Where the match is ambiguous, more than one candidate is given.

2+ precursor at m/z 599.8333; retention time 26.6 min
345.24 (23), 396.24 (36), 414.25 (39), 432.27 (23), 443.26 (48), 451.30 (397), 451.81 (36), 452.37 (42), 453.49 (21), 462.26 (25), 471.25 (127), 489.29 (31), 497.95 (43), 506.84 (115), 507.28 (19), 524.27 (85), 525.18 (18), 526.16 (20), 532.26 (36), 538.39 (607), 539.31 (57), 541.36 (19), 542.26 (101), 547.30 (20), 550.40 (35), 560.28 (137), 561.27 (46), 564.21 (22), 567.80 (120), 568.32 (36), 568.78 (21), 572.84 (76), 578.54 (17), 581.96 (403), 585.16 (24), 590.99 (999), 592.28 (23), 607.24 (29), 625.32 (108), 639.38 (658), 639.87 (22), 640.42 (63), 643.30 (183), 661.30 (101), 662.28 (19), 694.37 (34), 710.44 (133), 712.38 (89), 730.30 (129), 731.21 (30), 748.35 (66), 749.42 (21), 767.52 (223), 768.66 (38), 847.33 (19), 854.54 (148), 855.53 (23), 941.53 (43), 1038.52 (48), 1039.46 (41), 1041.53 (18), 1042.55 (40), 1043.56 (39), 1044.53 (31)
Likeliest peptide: VSASSGATSK(tmtpro) - 99%
Modified residues: a TMTpro tag on K10; Mass error: -0.4 ppm; Intensity explained: 72%; Bonds covered: 9 of 9; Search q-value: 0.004; Protein's organism: Homo sapiens
Peak assignments:
- 451.30: y1
- 538.39: y2
- 639.38: y3
- 710.44: y4
- 767.52: y5
- 854.54: y6
- 941.53: y7
- 506.84: y8 2+
- 550.40: y9 2+
- 345.24: b4
- 432.27: b5
- 489.29: b6
- 560.28: b7
- 661.30: b8
- 748.35: b9
- 414.25: b5-H2O
- 542.26: b7-H2O
- 643.30: b8-H2O
- 730.30: b9-H2O
- 532.26: a7
- 471.25: b6-H2O or y7 2+
- 590.99: precursor-H2O 2+
- 539.31: y2 M+1
- 561.27: b7 M+1
- 662.28: b8 M+1
- 731.21: b9-H2O M+1
- 768.66: y5 M+1
- 855.53: y6 M+1

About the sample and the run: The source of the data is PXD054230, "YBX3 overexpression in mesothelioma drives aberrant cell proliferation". The sample analysed here came from Homo sapiens. The protease here was trypsin. Instrument: Orbitrap Fusion Lumos, CID. Fragment m/z values are accurate only to about 0.5.